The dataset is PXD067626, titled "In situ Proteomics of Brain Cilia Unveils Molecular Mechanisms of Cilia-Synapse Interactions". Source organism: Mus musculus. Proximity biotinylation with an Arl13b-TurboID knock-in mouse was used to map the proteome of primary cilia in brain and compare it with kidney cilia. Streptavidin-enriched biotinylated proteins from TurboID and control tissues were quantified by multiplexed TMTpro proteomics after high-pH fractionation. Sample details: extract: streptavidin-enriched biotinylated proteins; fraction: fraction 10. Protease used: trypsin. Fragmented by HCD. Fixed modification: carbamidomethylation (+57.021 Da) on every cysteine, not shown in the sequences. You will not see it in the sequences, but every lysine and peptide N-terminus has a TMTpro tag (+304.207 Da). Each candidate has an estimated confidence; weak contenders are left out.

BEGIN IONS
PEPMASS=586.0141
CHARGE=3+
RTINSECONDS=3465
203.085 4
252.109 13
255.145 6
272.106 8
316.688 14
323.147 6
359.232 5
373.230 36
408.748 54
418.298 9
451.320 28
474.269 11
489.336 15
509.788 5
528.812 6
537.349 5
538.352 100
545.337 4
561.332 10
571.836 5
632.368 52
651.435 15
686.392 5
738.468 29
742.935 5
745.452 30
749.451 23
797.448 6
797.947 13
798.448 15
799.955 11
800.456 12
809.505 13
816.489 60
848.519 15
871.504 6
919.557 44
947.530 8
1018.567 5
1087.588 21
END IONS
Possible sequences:
1. AQGAIAMASISK [confident]
Modifications: only the fixed ones; Theoretical neutral mass: 1755.0210 Da; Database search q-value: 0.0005; Source protein: Proteasome adapter and scaffold protein ECM29 (Ecpas, Q6PDI5); Protein positions: 1540-1551; Taxon: Mus musculus; Neutral mass: 1755.020 Da; Residues whose order the peaks leave open: A1-G3
Annotated peaks:
mz,ion
203.085,int(AM)
451.320,y1+
538.352,y2+
561.332,b3+
632.368,b4+
651.435,y3+
738.468,y4+
745.452,b5+
809.505,y5+
816.489,b6+
947.530,b7+
1018.567,b8+
1087.588,b9-H2O+